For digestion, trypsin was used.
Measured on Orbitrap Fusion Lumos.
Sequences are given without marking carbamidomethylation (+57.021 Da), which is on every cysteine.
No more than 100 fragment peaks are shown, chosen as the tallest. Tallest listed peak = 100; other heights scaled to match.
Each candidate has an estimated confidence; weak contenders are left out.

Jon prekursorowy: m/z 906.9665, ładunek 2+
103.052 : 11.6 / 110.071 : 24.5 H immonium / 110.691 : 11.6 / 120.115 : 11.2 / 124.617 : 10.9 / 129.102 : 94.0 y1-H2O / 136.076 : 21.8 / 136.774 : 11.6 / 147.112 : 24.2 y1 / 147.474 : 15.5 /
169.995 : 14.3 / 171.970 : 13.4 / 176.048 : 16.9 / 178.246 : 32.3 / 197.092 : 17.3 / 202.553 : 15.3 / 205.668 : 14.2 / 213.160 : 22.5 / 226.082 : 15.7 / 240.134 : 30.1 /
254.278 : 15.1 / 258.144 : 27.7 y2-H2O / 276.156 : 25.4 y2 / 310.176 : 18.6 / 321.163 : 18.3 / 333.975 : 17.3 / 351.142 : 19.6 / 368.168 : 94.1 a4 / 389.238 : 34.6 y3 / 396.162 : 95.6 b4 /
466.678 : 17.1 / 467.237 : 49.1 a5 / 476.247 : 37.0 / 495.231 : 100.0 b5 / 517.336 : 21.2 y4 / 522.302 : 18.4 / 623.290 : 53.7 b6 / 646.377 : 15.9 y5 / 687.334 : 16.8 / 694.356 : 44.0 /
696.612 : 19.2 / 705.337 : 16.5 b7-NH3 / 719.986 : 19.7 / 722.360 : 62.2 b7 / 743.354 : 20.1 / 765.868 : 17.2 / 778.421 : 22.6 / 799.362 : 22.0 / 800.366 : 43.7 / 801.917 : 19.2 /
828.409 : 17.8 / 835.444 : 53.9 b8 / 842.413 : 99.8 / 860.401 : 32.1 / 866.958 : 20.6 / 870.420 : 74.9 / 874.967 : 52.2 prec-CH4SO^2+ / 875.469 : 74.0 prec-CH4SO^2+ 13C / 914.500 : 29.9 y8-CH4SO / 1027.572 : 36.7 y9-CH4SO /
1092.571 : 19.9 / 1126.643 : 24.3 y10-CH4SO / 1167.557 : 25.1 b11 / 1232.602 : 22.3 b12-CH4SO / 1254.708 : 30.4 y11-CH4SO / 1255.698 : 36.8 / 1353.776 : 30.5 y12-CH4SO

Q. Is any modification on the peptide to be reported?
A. Yes. Modification list: oxidation on M9.

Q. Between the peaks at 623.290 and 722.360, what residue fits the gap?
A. A gap of 99.070 fits valine (V), residue mass 99.068.

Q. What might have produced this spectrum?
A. SGNHVQVIM[Oxidation]NAEKLEK, probability 99%